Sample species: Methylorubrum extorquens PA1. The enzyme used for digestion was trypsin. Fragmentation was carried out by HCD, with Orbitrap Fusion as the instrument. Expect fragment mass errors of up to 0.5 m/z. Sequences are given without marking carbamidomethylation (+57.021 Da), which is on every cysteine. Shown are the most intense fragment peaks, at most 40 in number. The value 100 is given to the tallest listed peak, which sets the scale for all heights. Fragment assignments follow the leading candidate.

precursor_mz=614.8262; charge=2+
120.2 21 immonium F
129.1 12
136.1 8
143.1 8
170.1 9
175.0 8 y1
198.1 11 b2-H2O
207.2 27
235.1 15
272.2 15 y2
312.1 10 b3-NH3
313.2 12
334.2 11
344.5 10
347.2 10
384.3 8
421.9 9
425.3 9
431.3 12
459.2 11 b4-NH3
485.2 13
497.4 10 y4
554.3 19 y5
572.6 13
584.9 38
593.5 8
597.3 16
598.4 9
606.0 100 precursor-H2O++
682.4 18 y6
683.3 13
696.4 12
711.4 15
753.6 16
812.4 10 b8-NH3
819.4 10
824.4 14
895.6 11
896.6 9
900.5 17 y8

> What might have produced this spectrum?
- QSLFAQGPQPR (prob. 99%)